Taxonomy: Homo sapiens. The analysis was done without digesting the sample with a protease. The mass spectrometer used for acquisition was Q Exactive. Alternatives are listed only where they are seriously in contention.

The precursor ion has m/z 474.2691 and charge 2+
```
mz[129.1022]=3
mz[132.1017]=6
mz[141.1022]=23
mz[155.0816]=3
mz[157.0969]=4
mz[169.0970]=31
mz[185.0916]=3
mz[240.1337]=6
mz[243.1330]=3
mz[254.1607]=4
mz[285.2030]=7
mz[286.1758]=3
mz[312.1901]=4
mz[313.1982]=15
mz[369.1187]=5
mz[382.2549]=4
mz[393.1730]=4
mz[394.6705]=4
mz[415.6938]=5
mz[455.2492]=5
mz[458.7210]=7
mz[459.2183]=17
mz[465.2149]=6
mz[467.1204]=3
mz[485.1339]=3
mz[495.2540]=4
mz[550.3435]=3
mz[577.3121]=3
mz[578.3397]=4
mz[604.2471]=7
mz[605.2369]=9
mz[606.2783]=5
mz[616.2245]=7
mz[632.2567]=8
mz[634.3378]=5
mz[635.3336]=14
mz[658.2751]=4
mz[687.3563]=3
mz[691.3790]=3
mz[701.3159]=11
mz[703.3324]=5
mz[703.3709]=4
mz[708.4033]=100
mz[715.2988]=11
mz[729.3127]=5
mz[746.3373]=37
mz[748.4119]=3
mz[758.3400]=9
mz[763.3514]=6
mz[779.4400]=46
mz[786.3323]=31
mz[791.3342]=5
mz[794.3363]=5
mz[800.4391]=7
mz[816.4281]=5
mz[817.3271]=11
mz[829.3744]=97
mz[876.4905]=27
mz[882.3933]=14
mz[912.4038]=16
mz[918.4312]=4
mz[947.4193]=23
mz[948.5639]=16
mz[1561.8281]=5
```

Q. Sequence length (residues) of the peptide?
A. It has 9 residues.

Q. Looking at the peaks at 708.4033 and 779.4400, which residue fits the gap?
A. Here the gap is 71.0367, a match for alanine (A) with its residue mass of 71.0371.

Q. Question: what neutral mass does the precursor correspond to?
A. 946.524 Da; that is (m/z − 1.00728) times 2.

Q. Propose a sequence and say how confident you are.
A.
  APAPRPPEL, 99%

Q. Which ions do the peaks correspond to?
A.
708.4033,y6
779.4400,y7
169.0970,b2
876.4905,y8
141.1022,a2
132.1017,y1
240.1337,b3
816.4281,b8
455.2492,y4
243.1330,y2-H2O
691.3790,y6-NH3
577.3121,PRPPE internal

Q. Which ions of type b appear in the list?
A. b2, b3 and b8.

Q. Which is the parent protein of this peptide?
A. Tyrosine-protein kinase RYK (RYK, P34925), residues 47 to 55.

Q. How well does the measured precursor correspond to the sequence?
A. Calculated m/z: 474.2691; error: 0.0 ppm.

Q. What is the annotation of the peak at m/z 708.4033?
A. Peak m/z 708.4033 -> y6: the last 6 residues (PRPPEL), charge 1+.